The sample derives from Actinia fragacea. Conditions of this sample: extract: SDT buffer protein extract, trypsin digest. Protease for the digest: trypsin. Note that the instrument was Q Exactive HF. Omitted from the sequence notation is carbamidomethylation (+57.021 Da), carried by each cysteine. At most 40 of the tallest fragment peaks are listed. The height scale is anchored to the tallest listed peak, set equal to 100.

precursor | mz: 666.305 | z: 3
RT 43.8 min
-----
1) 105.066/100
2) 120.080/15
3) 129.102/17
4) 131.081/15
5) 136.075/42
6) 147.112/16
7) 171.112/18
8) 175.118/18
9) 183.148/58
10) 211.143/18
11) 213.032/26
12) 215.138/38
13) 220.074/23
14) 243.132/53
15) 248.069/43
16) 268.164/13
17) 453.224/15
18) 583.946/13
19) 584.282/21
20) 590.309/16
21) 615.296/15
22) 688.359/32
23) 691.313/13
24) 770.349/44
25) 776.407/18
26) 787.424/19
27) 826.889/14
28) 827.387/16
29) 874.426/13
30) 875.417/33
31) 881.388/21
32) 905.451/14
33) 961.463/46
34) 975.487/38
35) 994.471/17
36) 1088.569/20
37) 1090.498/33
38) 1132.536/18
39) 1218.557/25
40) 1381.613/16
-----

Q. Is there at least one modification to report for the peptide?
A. None to report.

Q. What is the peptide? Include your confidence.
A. {"SCPLGTYQESGNHLFMR": "99%"}

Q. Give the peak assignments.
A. immonium F at 120.080 | immonium Y at 136.075 | y_1 at 175.118 | a_2 at 220.074 | b_2 at 248.069 | int. PLG at 268.164 | y_3 at 453.224 | y_15³⁺ at 583.946 | y_15³⁺ isotope at 584.282 | y_11²⁺ at 691.313 | y_13²⁺ at 770.349 | y_14²⁺ at 826.889 | y_14²⁺ isotope at 827.387 | y_7 at 874.426 | y_15²⁺ at 875.417 | y_8 at 961.463 | y_9 at 1090.498 | y_10 at 1218.557 | y_11 at 1381.613